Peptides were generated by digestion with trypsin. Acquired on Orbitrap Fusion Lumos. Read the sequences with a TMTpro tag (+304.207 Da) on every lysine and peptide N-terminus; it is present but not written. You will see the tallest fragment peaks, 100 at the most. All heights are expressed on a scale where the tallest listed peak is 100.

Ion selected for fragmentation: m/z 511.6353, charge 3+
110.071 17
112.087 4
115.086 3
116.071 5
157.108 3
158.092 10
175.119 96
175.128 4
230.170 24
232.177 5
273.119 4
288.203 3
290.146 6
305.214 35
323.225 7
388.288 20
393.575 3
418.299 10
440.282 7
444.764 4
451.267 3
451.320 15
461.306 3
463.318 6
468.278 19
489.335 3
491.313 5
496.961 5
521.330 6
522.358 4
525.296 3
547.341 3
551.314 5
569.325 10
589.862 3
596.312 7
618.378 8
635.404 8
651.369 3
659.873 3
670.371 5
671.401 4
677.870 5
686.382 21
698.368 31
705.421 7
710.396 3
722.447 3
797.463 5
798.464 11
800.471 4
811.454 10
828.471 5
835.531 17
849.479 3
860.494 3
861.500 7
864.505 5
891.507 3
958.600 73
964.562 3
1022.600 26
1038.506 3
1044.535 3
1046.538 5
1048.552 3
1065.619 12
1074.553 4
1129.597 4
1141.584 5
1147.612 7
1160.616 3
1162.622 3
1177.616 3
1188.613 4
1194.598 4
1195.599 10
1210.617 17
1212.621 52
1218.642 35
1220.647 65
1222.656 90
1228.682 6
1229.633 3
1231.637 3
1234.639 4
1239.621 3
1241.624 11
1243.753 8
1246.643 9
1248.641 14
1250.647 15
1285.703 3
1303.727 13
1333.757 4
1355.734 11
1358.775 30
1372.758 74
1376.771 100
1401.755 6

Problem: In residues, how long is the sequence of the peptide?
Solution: It has 7 residues.

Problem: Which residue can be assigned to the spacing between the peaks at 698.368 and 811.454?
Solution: Peak-to-peak difference 113.086; matches leucine or isoleucine (L/I), residue mass 113.084.

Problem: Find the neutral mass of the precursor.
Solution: Using (m/z − 1.00728) × 3, the mass is 1531.884 Da.

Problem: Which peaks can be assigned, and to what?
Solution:
175.119 y1
290.146 y2
722.447 y3
835.531 y4
1065.619 y6
468.278 b1
569.325 b2
698.368 b3
811.454 b4
1243.753 b5
1358.775 b6
157.108 y1-H2O
158.092 y1-NH3
273.119 y2-NH3
705.421 y3-NH3
551.314 b2-H2O
440.282 a1
670.371 a3
112.087 imm R-NH3
305.214 intact tag

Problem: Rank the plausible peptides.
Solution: YTELKDR, 99%

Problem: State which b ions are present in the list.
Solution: b1, b2, b3, b4, b5 and b6.

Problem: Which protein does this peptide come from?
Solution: Laminin subunit beta-3 (Lamb3, Q61087), residues 1081 to 1087.

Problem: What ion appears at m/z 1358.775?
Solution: m/z 1358.775 is assigned as b6, that is, the first 6 residues (YTELKD), charge 1+.